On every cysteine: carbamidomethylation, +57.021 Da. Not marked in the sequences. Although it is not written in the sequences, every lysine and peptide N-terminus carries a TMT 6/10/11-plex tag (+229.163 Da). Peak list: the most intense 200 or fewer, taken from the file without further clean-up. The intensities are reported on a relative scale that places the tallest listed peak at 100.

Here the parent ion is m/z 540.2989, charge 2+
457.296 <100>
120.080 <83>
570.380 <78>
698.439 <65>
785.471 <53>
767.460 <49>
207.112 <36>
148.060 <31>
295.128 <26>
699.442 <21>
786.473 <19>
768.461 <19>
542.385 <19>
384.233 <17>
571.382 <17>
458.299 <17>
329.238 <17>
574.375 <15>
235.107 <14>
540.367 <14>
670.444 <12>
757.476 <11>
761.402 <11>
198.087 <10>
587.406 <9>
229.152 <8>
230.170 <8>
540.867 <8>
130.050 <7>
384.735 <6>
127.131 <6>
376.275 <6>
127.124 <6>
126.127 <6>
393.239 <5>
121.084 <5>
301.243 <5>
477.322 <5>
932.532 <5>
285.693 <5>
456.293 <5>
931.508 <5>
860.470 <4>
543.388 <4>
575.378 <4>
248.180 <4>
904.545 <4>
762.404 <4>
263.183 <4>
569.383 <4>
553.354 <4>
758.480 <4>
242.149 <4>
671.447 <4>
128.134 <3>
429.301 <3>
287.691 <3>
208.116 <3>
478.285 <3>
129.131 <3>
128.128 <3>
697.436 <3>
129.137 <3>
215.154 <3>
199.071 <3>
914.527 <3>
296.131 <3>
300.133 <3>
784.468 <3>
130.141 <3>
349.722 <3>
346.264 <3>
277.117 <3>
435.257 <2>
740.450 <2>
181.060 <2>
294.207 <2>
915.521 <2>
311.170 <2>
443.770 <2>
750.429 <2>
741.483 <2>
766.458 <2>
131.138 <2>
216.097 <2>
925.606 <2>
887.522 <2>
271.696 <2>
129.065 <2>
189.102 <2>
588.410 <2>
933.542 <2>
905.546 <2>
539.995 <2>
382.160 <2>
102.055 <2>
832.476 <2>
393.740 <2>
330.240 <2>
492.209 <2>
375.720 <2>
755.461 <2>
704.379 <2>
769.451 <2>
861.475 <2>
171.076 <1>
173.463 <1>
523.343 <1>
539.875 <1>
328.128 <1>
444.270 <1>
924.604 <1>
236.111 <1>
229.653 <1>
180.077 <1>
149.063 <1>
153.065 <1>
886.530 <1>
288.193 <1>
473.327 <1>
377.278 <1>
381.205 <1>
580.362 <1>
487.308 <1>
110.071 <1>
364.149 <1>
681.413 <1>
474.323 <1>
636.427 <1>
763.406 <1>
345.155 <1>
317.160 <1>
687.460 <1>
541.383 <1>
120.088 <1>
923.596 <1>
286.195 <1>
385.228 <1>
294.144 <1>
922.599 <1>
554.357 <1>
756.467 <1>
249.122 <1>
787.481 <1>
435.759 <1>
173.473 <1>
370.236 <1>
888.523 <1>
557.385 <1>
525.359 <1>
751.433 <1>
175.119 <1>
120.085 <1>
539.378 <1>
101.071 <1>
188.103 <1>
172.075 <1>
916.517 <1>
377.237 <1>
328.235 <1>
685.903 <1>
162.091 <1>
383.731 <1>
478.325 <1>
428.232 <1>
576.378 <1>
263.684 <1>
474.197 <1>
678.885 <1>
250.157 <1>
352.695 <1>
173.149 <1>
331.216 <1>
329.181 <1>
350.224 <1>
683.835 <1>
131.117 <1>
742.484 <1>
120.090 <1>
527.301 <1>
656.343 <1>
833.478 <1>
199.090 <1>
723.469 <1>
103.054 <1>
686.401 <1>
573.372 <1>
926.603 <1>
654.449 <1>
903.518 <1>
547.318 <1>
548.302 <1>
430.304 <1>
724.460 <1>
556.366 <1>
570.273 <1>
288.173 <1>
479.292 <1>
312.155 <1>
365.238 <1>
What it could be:
1. VQIQSFE [99%]
Mods: only the fixed ones
Formula: C46[13C]4H79N10[15N]O15
Calculated monoisotopic mass: 1078.5862 Da
Precursor error: -2.7 ppm
Organism: Chaetomium thermophilum
Neutral mass: 1078.583 Da
Order not fixed by the main ion series: none
Fragment ions: b2 at 457.296 | imm F at 120.080 | b3 at 570.380 | b4 at 698.439 | b5 at 785.471 | b5-H2O at 767.460 | int. SF-CO at 207.112 | y1 at 148.060 | y2 at 295.128 | b4 M+1 at 699.442 | b5 M+1 at 786.473 | b5-H2O M+1 at 768.461 | a3 at 542.385 | b3 M+1 at 571.382 | b2 M+1 at 458.299 | b1 at 329.238 | int. SF at 235.107 | a4 at 670.444 | a5 at 757.476 | int. QS-H2O at 198.087 | tag ion at 230.170 | y1-H2O at 130.050 | tag reporter at 127.131 | tag reporter at 127.124 | tag reporter at 126.127 | a1 at 301.243 | b6 at 932.532 | a3 M+1 at 543.388 | a6 at 904.545 | b3-NH3 at 553.354 | a5 M+1 at 758.480 | int. QI at 242.149 | a4 M+1 at 671.447 | tag reporter at 128.134 | a2 at 429.301 | int. SF-CO M+1 at 208.116 | tag reporter at 129.131 | tag reporter at 128.128 | tag reporter at 129.137 | b6-H2O at 914.527 | y2 M+1 at 296.131 | tag reporter at 130.141 | y2-H2O at 277.117 | int. IQS-H2O at 311.170 | tag reporter at 131.138 | int. QS at 216.097 | b6 M+1 at 933.542 | a6 M+1 at 905.546 | y3 at 382.160 | imm E at 102.055 | b1 M+1 at 330.240 | y4-H2O at 492.209 | int. SF M+1 at 236.111 | y1 M+1 at 149.063 | y3-H2O at 364.149 | b4-NH3 at 681.413 | b3-NH3 M+1 at 554.357 | b5 M+2 at 787.481 | imm Q at 101.071 | int. QS-CO at 188.103 | int. IQS at 329.181 | int. QS-H2O M+1 at 199.090 | a2 M+1 at 430.304

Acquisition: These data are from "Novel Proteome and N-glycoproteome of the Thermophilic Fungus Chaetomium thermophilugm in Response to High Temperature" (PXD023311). Sample from Thermochaetoides thermophila. Recorded for this sample: strain: CGMCC 3.17990; material: mycelium; medium: CCM medium; time: 3 days growth; temperature: 30, 50 and 55 °C mixed in one TMT set; fraction: 14. Protein cleavage by trypsin. Data were collected with HCD fragmentation on Q Exactive Plus.